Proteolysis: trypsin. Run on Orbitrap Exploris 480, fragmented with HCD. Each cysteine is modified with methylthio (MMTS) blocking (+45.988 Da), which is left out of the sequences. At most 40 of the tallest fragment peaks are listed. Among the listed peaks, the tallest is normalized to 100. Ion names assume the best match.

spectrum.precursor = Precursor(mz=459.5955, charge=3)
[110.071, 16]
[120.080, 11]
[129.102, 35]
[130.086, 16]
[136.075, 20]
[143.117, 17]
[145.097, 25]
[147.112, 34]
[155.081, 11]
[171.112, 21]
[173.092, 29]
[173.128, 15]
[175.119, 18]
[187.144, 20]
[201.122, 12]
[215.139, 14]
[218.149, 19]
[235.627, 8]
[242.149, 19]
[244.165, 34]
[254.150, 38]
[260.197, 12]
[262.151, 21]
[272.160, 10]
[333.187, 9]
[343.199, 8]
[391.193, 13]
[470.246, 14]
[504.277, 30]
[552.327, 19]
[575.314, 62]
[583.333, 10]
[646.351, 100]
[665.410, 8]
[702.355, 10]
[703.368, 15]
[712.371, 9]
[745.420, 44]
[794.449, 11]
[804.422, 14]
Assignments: y1+ +R 175.119 | y3+ +TG 333.187 | y4+ +H 470.246 | y4++ 235.627 | y5+ +L 583.333 | y6+ +E 712.371 | b6+ 552.327 | b7+ +I 665.410 | b8+ +E 794.449 | b2-NH3++ 120.080 | immonium H 110.071
Plausible peptides:
1) RVGAPAIELHTGR (prob. 99%)
PTMs: none | Molecular formula: C59H101N21O17 | Explained intensity: 16% | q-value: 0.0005